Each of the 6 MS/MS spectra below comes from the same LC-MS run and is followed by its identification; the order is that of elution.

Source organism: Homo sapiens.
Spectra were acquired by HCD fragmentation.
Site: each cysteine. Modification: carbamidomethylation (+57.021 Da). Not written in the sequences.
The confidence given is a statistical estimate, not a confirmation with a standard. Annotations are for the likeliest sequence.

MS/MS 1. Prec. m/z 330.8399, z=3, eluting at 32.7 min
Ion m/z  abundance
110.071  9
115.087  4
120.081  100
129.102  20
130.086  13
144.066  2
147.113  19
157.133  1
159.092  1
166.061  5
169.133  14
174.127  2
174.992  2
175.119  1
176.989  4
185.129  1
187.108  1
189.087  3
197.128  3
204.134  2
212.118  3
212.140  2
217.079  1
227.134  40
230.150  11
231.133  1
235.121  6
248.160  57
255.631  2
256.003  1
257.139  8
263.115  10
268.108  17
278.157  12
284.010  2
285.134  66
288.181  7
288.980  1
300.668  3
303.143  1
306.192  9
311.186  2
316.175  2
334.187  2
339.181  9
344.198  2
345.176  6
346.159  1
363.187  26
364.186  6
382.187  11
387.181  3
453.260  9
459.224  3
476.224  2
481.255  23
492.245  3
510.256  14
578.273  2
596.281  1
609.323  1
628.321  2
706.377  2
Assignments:
147.11,y1
248.16,y2
363.19,y3
510.26,y4
255.63,y4++
609.32,y5
706.38,y6
285.13,b2
382.19,b3
481.26,b4
628.32,b5
129.10,y1-H2O
130.09,y1-NH3
230.15,y2-H2O
231.13,y2-NH3
345.18,y3-H2O
346.16,y3-NH3
492.25,y4-H2O
257.14,a2
453.26,a4
169.13,int. PV-CO
189.09,int. DT-CO
197.13,int. PV
217.08,int. DT
235.12,int. HP
334.19,int. HPV
344.20,int. PVF
459.22,int. PVFD
110.07,H immonium
120.08,F immonium
Likeliest peptide: FHPVFDTK
Estimated probability: 99%

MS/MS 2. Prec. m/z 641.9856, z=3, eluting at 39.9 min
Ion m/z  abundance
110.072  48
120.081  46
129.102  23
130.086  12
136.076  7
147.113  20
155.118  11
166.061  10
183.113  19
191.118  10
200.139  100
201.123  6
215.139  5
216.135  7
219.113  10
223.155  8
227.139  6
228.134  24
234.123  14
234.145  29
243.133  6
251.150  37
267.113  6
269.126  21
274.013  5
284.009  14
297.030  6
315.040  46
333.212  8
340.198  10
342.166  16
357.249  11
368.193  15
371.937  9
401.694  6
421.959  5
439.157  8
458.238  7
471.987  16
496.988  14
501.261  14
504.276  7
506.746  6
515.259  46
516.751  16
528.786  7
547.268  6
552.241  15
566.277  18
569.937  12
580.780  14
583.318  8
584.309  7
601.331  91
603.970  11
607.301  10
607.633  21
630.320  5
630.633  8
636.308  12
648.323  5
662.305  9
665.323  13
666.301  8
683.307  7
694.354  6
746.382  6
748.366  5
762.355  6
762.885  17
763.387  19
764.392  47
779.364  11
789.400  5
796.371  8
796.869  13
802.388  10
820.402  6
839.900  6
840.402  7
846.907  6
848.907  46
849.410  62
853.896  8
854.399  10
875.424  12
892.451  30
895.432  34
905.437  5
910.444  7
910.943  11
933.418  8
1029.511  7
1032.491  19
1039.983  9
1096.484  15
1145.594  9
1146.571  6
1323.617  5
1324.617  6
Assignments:
147.11,y1
234.15,y2
333.21,y3
504.28,y5
601.33,y6
764.39,y7
895.43,y8
1032.49,y9
516.75,y9++
694.35,y12++
762.89,y13++
820.40,y14++
547.27,y14+++
848.91,y15++
566.28,y15+++
603.97,y16+++
228.13,b2
269.13,b5++
779.36,b7
892.45,b8
1029.51,b9
515.26,b9++
580.78,b10++
1323.62,b11
662.31,b11++
796.37,b14++
129.10,y1-H2O
130.09,y1-NH3
216.14,y2-H2O
583.32,y6-H2O
584.31,y6-NH3
746.38,y7-H2O
839.90,y15-H2O++
840.40,y15-NH3++
875.42,b8-NH3
506.75,b9-NH3++
200.14,a2
636.31,precursor-NH3+++
215.14,int. EL-CO
223.16,int. LH-CO
243.13,int. EL
251.15,int. LH
368.19,int. PGNV
439.16,int. GDHE
110.07,H immonium
136.08,Y immonium
763.39,y13++ iso1
796.87,b14++ iso1
849.41,y15++ iso1
1324.62,b11 iso1
Likeliest peptide: NLGDHELLHMYPGNVSK
Estimated probability: 99%

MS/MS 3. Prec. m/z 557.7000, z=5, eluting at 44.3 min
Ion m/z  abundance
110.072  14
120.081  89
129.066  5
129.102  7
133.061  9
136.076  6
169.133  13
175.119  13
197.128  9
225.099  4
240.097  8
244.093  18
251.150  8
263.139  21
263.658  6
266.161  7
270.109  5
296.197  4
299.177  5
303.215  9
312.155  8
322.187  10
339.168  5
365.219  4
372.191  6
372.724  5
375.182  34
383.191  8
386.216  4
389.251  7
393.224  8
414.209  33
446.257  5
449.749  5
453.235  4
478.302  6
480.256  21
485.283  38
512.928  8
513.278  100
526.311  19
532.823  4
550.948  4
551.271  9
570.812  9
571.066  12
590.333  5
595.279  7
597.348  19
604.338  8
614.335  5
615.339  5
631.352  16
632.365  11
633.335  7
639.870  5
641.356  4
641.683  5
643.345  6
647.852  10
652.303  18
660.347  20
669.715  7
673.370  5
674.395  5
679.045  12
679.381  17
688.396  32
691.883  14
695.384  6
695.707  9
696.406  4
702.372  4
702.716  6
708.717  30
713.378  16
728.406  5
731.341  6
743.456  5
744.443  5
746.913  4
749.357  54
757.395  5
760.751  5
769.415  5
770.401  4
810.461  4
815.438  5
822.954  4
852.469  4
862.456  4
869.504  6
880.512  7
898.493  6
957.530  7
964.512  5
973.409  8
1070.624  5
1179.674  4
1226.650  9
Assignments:
175.12,y1
322.19,y2
393.22,y3
480.26,y4
595.28,y5
652.30,y6
749.36,y7
375.18,y7++
1226.65,y12
964.51,y18++
643.35,y18+++
708.72,y20+++
414.21,b3
513.28,b4
660.35,b5
757.40,b6
641.36,b17+++
679.05,b18+++
731.34,y7-H2O
386.22,a3
485.28,a4
169.13,int. PV-CO
197.13,int. PV
251.15,int. LH
266.16,int. HK
270.11,int. PGD
312.16,int. PVD
365.22,int. PGPL
383.19,int. PVDA
478.30,int. PGPLL
633.34,int. PVDALH
110.07,H immonium
120.08,F immonium
679.38,b18+++ iso1
Likeliest peptide: REQVFPVDALHHKPGPLLPGDSAFR picked at isotope +1
Estimated probability: 90%

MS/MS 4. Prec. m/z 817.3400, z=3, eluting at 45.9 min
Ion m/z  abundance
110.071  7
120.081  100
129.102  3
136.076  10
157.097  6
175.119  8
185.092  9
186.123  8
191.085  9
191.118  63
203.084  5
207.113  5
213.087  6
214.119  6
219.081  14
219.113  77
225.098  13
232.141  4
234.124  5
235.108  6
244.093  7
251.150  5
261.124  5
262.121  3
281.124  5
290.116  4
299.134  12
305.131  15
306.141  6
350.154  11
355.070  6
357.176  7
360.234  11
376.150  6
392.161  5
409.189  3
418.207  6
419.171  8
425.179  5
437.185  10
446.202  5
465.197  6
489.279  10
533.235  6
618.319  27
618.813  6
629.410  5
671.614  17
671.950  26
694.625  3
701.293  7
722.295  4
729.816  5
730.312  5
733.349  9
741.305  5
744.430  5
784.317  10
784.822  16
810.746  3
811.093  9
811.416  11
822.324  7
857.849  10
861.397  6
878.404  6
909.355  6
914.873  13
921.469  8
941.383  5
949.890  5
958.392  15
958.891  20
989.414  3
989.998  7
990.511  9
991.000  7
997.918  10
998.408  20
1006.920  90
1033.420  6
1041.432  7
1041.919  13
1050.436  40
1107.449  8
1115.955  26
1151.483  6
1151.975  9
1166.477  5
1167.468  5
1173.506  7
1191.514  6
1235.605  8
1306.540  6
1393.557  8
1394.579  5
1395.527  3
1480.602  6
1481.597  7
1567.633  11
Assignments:
1394.58,y12
1481.60,y13
741.31,y13++
784.82,y14++
958.89,y17++
1151.98,y21++
219.11,b2
350.15,b3
437.19,b4
949.89,y17-H2O++
998.41,y18-H2O++
1041.92,y19-H2O++
1107.45,y20-H2O++
419.17,b4-H2O
191.12,a2
281.12,int. PSN-H2O
290.12,int. AMS
299.13,int. PSN
446.20,int. PSNF
533.24,int. PSNFS
120.08,F immonium
Likeliest peptide: FAMSPSNFSSSDCQDEEGRKGN
Estimated probability: 90%

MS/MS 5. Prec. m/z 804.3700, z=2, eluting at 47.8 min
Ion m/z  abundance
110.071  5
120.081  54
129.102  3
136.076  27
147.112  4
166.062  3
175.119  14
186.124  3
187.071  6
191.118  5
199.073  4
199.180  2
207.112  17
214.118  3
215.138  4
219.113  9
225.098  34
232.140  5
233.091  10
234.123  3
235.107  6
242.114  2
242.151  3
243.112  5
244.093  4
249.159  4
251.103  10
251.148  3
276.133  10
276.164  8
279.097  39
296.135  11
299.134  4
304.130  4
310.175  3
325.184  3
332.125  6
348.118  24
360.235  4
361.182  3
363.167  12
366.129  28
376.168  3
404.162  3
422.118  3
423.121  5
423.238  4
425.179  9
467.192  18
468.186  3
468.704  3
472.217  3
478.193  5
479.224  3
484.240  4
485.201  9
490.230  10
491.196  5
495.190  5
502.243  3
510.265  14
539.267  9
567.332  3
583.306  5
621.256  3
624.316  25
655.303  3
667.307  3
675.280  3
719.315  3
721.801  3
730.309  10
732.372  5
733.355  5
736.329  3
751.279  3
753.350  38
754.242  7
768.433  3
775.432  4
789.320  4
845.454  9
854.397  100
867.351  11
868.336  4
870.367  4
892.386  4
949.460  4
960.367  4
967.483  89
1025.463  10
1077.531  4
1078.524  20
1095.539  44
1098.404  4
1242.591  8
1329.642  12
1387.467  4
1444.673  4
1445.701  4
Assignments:
175.12,y1
276.16,y2
423.24,y3
510.27,y4
624.32,y5
753.35,y6
854.40,y7
967.48,y8
484.24,y8++
1095.54,y9
1242.59,y10
1329.64,y11
1444.67,y12
279.10,b2
366.13,b3
949.46,y8-H2O
1077.53,y9-H2O
1078.52,y9-NH3
539.27,y9-H2O++
348.12,b3-H2O
495.19,b4-H2O
736.33,b6-H2O
251.10,a2
207.11,int. SF-CO
215.14,int. LT
235.11,int. SF
242.15,int. QL
244.09,int. EN
276.13,int. FQ
363.17,int. SFQ
478.19,int. DSFQ
120.08,F immonium
136.08,Y immonium
Likeliest peptide: YDSFQLTENSFTR
Estimated probability: 99%

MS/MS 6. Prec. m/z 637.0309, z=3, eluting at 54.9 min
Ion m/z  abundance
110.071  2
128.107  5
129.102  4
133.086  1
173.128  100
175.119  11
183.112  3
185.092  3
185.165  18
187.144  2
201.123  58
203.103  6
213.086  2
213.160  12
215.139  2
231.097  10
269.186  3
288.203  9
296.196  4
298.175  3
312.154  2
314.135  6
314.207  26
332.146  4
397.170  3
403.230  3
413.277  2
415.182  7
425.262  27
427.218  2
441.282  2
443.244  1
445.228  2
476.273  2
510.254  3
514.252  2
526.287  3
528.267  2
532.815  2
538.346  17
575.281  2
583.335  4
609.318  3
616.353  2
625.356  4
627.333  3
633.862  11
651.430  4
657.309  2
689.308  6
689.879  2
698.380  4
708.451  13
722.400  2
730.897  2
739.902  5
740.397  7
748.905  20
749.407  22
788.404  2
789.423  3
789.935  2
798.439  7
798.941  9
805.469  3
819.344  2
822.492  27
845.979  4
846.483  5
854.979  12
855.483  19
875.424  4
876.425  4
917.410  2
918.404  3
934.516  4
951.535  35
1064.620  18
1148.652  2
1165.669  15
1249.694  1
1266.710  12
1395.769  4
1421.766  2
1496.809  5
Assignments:
175.12,y1
288.20,y2
425.26,y3
538.35,y4
651.43,y5
708.45,y6
822.49,y7
951.54,y8
476.27,y8++
1064.62,y9
532.82,y9++
1165.67,y10
583.34,y10++
1266.71,y11
633.86,y11++
1395.77,y12
698.38,y12++
1496.81,y13
748.91,y13++
798.44,y14++
854.98,y15++
201.12,b2
314.21,b3
413.28,b4
805.47,y7-NH3
934.52,y8-NH3
1148.65,y10-NH3
1249.69,y11-NH3
739.90,y13-H2O++
740.40,y13-NH3++
789.94,y14-NH3++
845.98,y15-H2O++
183.11,b2-H2O
296.20,b3-H2O
625.36,b6-H2O
173.13,a2
185.09,int. TT-H2O
185.17,int. VL-CO
187.14,int. TL-CO
203.10,int. TT
213.09,int. TE-H2O
213.16,int. VL
215.14,int. TL
231.10,int. TE
314.14,int. TET-H2O
332.15,int. TET
445.23,int. ETTL
110.07,H immonium
749.41,y13++ iso1
798.94,y14++ iso1
846.48,y15-H2O++ iso1
855.48,y15++ iso1
Likeliest peptide: TVLVTETTLENGLIHLR
Estimated probability: 99%